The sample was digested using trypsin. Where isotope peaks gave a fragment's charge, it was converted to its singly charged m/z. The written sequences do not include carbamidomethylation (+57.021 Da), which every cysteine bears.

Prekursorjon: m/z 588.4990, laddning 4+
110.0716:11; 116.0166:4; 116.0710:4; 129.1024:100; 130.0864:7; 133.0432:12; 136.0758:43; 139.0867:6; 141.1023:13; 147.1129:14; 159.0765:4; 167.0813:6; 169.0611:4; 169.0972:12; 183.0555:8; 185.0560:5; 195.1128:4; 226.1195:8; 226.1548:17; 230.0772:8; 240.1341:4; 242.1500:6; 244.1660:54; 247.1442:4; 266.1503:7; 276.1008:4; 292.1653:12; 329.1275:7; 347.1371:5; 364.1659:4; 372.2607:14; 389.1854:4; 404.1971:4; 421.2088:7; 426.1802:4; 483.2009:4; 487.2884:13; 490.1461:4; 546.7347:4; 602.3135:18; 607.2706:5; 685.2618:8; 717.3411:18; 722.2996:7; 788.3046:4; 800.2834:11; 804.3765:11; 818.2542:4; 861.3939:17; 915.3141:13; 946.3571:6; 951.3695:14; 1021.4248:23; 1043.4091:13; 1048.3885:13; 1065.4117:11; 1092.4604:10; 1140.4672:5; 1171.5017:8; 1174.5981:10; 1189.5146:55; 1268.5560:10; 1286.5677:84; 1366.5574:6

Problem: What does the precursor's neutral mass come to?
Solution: 2349.967 Da, the result of (m/z minus 1.00728) times 4.

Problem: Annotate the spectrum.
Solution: 147.1129: y1, 244.1660: y2, 372.2607: y3, 487.2884: y4, 602.3135: y5, 717.3411: y6, 804.3765: y7, 861.3939: y8, 1021.4248: y9, 1092.4604: y10, 546.7347: y10 2+, 1189.5146: y11, 1286.5677: y12, 292.1653: b2, 421.2088: b3, 607.2706: b5, 722.2996: b6, 951.3695: b8, 1065.4117: b9, 129.1024: y1-H2O, 130.0864: y1-NH3, 226.1548: y2-H2O, 1171.5017: y11-H2O, 1268.5560: y12-H2O, 1048.3885: b9-NH3, 141.1023: internal-PA-CO, 169.0972: internal-PA, 195.1128: internal-PP, 230.0772: internal-DN, 266.1503: internal-PPA, 329.1275: internal-PAC, 426.1802: internal-PPAC, 483.2009: internal-PPACG, 133.0432: imm. C(cam), 136.0758: imm. Y

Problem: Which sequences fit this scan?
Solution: YKEGEDNDNPPACGSDDDKPK (prob. 0.99)

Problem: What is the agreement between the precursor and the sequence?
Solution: The error is +0.6 ppm, given a calculated m/z of 588.4987.